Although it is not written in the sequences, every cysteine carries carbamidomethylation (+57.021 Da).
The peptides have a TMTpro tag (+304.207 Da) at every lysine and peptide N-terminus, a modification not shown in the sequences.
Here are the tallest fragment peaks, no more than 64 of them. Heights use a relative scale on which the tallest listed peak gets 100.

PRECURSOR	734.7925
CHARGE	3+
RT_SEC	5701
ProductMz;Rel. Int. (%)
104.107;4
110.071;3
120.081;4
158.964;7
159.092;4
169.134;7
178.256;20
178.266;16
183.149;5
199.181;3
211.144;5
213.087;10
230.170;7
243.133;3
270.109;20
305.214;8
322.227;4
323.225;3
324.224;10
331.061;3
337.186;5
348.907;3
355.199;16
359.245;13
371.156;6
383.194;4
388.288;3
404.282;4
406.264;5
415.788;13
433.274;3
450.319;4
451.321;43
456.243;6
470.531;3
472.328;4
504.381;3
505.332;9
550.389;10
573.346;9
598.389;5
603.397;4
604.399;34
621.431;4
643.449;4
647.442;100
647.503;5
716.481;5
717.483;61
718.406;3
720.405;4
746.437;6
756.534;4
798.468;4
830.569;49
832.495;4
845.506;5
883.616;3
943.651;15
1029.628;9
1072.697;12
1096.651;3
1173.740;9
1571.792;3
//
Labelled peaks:
- 451.321: y1
- 550.389: y2
- 647.442: y3
- 324.224: y3^2+
- 1029.628: y7
- 406.264: b1
- 505.332: b2
- 604.399: b3
- 717.483: b4
- 830.569: b5
- 943.651: b6
- 1072.697: b7
- 1173.740: b8
- 183.149: int(IP-CO)
- 211.144: int(IP)
- 213.087: int(PD)
- 243.133: int(IE)
- 270.109: int(PDG)
- 371.156: int(TPDG)
- 383.194: int(PDGI)
- 305.214: intact tag
Interpretation: TVVILIETPDGIPVK
Confidence: 0.99
Alternatives: none
Modified residues: only the fixed ones
Precursor error: +1.1 ppm
Bond coverage: 11 of 14
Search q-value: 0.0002

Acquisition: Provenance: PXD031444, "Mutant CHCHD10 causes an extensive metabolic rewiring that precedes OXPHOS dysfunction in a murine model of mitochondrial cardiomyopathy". Species: Mus musculus. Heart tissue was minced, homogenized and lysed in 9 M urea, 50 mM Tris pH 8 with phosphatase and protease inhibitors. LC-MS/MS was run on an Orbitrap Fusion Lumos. Sample details: material: heart. Peptides were produced with trypsin as the protease. MS2 spectra: HCD, acquired on Orbitrap Fusion Lumos.